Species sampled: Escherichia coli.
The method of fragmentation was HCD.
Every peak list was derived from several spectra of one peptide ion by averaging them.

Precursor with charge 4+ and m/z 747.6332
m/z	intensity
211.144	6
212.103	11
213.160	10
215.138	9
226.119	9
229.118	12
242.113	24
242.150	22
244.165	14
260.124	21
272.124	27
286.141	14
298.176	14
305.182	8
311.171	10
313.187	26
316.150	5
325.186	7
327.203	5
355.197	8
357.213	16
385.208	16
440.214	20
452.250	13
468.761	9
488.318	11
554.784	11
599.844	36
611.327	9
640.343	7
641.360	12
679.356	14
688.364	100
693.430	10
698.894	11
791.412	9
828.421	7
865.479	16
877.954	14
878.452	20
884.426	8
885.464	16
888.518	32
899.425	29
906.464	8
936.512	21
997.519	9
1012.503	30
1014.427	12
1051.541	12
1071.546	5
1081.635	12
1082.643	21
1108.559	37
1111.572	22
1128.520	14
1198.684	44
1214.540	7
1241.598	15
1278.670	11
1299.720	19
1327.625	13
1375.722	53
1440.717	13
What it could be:
1. TASIDQGLNEHGYIIPGLGDAGDKIFGTK, 0.90
Chemical formula: C132H207N35O44; Intensity explained: 41%
Peak identities: b3-H2O (242.113), b3 (260.124), int. LGD (286.141), y3 (305.182), int. SID (316.150), int. PGLG (325.186), b4-H2O (355.197), int. DKI (357.213), int. PGLGD (440.214), y4 (452.250), y9(2+) (468.761), y11(2+) (554.784), y12(2+) (611.327), y14-H2O(2+) (679.356), y14(2+) (688.364), y6 (693.430), y23(3+) (791.412), y8 (865.479), y9 (936.512), y10 (1051.541), y11 (1108.559), y13 (1278.670), y14 (1375.722)